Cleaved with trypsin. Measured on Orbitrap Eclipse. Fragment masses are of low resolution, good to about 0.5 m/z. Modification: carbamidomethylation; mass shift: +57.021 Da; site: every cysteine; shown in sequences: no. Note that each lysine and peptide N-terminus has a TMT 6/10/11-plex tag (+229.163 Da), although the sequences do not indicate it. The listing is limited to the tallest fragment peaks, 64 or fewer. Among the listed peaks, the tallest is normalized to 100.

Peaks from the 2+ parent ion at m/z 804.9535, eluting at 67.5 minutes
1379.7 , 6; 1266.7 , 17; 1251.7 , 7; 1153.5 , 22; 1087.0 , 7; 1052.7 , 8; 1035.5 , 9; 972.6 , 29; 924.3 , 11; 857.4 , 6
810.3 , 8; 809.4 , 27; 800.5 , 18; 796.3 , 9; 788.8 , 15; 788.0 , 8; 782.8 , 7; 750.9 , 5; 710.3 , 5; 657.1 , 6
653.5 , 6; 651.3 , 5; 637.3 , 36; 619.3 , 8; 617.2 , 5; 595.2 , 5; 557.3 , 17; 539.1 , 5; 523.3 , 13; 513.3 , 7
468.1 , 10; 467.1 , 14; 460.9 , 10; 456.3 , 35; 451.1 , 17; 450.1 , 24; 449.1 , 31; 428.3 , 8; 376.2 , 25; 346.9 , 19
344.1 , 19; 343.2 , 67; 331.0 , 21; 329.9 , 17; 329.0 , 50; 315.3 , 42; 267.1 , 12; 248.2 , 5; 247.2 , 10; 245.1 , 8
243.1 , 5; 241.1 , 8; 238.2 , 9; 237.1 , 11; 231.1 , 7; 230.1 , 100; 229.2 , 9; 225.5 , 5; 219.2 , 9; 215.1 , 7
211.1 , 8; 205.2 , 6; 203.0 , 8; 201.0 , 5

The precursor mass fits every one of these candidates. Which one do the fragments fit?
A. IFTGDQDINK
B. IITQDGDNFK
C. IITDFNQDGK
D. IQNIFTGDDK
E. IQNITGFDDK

B (IITQDGDNFK). Matched b and y ions stand at 3 for A, 15 for B, 7 for C, 4 for D and 5 for E.

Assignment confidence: 99%
Fragment annotation: 376.2 = y1, 523.3 = y2, 637.3 = y3, 809.4 = y5, 924.3 = y6, 1153.5 = y8, 1266.7 = y9, 343.2 = b1, 456.3 = b2, 557.3 = b3, 800.5 = b5, 857.4 = b6, 972.6 = b7, 619.3 = y3-H2O, 1035.5 = y7-NH3, 315.3 = a1, 428.3 = a2, 810.3 = y5 isotope